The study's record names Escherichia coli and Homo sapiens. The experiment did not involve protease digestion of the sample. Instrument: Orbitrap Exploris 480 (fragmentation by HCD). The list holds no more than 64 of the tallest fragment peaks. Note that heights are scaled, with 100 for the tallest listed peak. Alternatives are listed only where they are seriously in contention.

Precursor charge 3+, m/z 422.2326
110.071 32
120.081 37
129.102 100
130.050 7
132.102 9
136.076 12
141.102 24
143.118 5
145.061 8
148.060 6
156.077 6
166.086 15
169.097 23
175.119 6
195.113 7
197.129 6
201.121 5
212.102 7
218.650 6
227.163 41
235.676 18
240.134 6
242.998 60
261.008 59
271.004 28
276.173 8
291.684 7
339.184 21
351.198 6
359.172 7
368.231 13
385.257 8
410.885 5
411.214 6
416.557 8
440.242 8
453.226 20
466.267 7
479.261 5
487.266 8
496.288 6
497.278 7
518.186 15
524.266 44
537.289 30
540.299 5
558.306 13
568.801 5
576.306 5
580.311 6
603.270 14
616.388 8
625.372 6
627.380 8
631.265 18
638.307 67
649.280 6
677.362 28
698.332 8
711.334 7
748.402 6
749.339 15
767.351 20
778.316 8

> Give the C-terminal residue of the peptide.
Phenylalanine, F.

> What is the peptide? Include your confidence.
KKQIENARMF
Probability correct: 99%

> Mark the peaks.
120.081 -> immonium F; 129.102 -> b2²⁺; 166.086 -> y1; 368.231 -> b3-NH3; 385.257 -> b3; 416.557 -> precursor-NH3³⁺; 453.226 -> y3; 524.266 -> y4; 568.801 -> y9²⁺; 627.380 -> b5; 638.307 -> y5; 749.339 -> y6-H2O; 767.351 -> y6
Likely co-fragmented peptide: PAPNFKAT, 2+, precursor 423.23. Ions: 169.097 -> b2; 466.267 -> y4; 580.311 -> y5; 677.362 -> y6; 748.402 -> y7